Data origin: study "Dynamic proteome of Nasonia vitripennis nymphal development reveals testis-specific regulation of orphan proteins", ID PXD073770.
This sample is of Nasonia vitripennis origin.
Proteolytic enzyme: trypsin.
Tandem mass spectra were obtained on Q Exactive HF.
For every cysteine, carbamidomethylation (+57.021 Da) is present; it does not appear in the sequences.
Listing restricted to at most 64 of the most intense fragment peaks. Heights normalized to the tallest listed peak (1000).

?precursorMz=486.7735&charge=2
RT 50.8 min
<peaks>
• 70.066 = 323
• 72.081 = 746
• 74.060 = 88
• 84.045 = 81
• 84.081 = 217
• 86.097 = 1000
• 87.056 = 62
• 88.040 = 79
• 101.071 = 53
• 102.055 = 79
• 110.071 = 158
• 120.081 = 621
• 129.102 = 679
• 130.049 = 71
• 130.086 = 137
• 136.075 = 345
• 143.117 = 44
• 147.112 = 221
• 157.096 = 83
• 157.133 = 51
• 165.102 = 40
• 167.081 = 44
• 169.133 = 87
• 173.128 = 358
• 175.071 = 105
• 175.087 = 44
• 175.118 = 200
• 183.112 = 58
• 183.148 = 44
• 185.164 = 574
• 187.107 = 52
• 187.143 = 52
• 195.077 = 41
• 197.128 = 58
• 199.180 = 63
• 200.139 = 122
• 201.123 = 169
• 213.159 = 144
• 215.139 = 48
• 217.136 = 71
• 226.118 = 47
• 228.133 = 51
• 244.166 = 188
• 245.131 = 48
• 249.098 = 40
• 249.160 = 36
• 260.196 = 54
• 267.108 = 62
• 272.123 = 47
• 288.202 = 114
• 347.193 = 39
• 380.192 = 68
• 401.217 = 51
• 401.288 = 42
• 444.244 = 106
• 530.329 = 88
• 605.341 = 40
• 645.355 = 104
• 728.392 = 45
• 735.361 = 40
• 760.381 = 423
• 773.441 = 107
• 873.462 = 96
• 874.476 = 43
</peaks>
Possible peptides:
1) VLDDELIR (99%)
PTMs: none | Formula: C42H73N11O15 | Calculated mass: 971.5288 Da | Mass error: +3.8 ppm | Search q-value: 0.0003 | Source protein: Signal transducer and activator of transcription (100121885, A0A7M7QWY5) | Location: 253-260 | Order not fixed by the main ion series: none
Assigned peaks: 175.118 y1, 288.202 y2, 401.288 y3, 530.329 y4, 645.355 y5, 760.381 y6, 873.462 y7, 213.159 b2, 185.164 a2, 72.081 imm V, 84.045 imm E-H2O, 86.097 imm L/I, 88.040 imm D, 102.055 imm E